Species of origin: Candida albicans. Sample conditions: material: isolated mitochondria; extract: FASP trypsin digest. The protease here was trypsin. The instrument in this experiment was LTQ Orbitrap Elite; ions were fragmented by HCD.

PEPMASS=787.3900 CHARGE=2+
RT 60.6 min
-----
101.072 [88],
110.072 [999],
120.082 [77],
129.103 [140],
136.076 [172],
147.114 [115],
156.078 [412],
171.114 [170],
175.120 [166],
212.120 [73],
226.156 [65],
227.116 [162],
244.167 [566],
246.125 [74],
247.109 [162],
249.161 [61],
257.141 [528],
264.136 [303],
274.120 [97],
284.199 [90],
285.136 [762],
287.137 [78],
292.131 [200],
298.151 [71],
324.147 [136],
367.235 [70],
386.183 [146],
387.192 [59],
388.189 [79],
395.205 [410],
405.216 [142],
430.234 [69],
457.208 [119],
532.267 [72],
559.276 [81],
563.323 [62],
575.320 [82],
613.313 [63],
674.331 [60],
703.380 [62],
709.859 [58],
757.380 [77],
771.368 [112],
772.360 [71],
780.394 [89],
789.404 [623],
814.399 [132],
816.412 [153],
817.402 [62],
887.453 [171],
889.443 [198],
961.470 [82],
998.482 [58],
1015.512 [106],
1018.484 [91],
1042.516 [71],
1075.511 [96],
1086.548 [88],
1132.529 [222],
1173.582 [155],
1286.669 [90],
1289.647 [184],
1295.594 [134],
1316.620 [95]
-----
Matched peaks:
m/z 156.08: y1 +H
m/z 227.12: y2 +A
m/z 298.15: y3 +A
m/z 395.21: y4 +P
m/z 532.27: y5 +H
m/z 757.38: y7 +PQ
m/z 814.40: y8 +G
m/z 961.47: y9 +F
m/z 1075.51: y10 +N
m/z 1289.65: y12 +TI
m/z 285.14: b2 +HF
m/z 386.18: b3 +T
m/z 613.31: b5 +IN
m/z 817.40: b7 +FG
m/z 1042.52: b9 +PQ
m/z 674.33: b12 2+ +HPA
m/z 709.86: b13 2+ +A
m/z 257.14: a2
m/z 789.40: a7
m/z 101.07: imm Q
m/z 110.07: imm H
m/z 120.08: imm F
Candidates: {"HFTINFGPQHPAAH": "confident, 99%"}
Formula: C73H100N22O18 | Theoretical neutral mass: 1572.7586 Da | Precursor error: +4.4 ppm | Intensity explained: 50% | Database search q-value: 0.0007 | Source protein: Nuc2p (NUC2, Q5AH07) | Protein positions: 94-107 | Precursor neutral mass: 1572.765 Da | Order not fixed by the main ion series: H1-F2, P8-Q9